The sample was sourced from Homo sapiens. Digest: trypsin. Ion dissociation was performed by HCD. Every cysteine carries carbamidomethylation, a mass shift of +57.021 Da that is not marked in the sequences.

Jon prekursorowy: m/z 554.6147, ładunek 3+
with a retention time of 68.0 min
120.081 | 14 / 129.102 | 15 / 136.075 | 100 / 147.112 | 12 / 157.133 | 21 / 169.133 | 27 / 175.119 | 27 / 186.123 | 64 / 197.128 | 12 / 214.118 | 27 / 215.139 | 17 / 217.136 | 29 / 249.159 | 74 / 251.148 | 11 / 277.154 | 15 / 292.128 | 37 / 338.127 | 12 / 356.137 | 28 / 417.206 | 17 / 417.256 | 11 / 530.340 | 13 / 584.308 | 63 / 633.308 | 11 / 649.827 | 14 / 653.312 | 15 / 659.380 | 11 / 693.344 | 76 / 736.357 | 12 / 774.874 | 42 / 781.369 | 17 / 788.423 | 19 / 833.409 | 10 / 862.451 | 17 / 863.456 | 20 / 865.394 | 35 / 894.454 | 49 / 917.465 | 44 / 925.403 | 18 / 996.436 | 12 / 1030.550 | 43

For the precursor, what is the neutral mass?
1660.822 Da, found by subtracting 1.00728 from the m/z and multiplying the difference by 3.

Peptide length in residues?
A total of 13 residues.

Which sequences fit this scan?
LYSMHLEEEINKR, probability 99%

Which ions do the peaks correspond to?
175.119 y1, 417.256 y3, 530.340 y4, 659.380 y5, 788.423 y6, 917.465 y7, 1030.550 y8, 584.308 y9++, 649.827 y10++, 693.344 y11++, 774.874 y12++, 277.154 b2, 249.159 a2, 251.148 internal-HL, 338.127 internal-SMH-H2O, 356.137 internal-SMH, 136.075 immonium Y